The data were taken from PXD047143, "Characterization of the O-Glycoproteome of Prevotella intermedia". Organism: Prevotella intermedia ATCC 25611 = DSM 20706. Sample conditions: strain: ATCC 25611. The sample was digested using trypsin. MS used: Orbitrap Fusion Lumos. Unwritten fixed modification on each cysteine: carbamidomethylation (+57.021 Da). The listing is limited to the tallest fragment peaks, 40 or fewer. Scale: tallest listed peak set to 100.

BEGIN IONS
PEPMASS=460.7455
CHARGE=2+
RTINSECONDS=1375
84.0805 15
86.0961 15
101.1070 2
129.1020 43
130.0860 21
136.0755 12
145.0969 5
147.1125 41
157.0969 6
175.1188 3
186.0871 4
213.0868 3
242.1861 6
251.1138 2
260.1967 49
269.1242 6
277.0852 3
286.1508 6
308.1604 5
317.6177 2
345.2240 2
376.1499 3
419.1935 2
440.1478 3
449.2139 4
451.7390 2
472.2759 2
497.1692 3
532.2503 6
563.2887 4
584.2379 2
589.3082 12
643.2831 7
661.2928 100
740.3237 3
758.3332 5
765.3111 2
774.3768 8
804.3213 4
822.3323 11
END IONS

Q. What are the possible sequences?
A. ERYPDLK - strong, 95%

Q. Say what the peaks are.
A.
| m/z | ion |
|---|---|
| 147.1125 | y1 |
| 260.1967 | y2 |
| 472.2759 | y4 |
| 286.1508 | b2 |
| 449.2139 | b3 |
| 661.2928 | b5 |
| 774.3768 | b6 |
| 129.1020 | y1-H2O |
| 130.0860 | y1-NH3 |
| 242.1861 | y2-H2O |
| 269.1242 | b2-NH3 |
| 643.2831 | b5-H2O |
| 451.7390 | prec-H2O++ |
| 213.0868 | internal PD |
| 376.1499 | internal YPD |
| 532.2503 | internal RYPD |
| 84.0805 | imm(K-NH3) |
| 86.0961 | imm(L/I) |
| 101.1070 | imm(K) |
| 136.0755 | imm(Y) |

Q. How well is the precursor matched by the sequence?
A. From the calculated m/z, 460.7454, an error of +0.1 ppm follows.

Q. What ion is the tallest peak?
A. The peak at m/z 661.2928 is b5: the first 5 residues (ERYPD), charge 1+.